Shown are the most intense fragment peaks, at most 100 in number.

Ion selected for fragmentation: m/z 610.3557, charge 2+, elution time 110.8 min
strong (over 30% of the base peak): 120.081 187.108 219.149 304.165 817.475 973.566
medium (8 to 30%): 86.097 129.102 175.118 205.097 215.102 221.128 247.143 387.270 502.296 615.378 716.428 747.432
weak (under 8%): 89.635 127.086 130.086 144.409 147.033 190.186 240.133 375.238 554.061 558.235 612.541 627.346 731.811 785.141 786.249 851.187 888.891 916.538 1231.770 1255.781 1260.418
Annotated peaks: 175.118 -> y1; 387.270 -> y3; 502.296 -> y4; 615.378 -> y5; 716.428 -> y6; 817.475 -> y7; 916.538 -> y8; 973.566 -> y9; 247.143 -> b2; 304.165 -> b3; 219.149 -> a2; 205.097 -> int(FG); 86.097 -> imm(L/I); 120.081 -> imm(F)
Candidate peptides:
* VFGVTTLDIVR, 0.99
Elemental formula: C56H94N14O16
Calculated monoisotopic mass: 1218.6972 Da
Error: -0.3 ppm
Explained intensity: 71%
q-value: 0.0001
Source protein: Malate dehydrogenase (MDH2, A0A671X6Z0)
Taxon: Sparus aurata
Neutral mass: 1218.697 Da
Order not fixed by the main ion series: V1-F2, I9-V10

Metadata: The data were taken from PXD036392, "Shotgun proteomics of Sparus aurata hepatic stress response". Organism: Sparus aurata. Experimental condition: material: liver; trial: overcrowding; time: 54 days. The peptides result from digestion with trypsin. Mass spectrometer: Q Exactive.